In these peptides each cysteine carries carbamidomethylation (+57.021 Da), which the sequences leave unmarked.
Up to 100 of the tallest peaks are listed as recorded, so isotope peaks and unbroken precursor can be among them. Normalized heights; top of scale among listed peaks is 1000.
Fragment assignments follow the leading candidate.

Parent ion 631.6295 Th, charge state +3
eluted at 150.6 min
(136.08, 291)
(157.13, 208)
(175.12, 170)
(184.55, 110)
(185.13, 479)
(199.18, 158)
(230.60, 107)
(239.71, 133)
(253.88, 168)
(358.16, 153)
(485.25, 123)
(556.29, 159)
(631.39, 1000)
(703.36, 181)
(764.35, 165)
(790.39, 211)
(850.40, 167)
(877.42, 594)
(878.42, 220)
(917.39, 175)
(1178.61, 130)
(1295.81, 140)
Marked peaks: 175.12 -> y1, 485.25 -> y3, 556.29 -> y4, 703.36 -> y5, 790.39 -> y6, 877.42 -> y7, 358.16 -> b3, 917.39 -> b8, 136.08 -> immonium Y, 878.42 -> y7 M+1
Interpretation: LEDMADEIVSSFAYFR (confidence 99%)
Modified residues: none
Precursor mass error: +0.2 ppm
Matched intensity: 43%
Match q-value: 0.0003
From protein: GOLD domain-containing protein (NEMVEDRAFT_v1g242897, A7S4Z4)
Protein positions: 120-135
Neutral mass: 1891.867 Da
Stretches of unproven order: L1-D3, M4-I8, Y14-F15

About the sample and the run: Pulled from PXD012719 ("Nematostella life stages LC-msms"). Species of origin: Nematostella vectensis. Digested with trypsin. The fragmentation method was HCD, and the measurements were made on Q Exactive.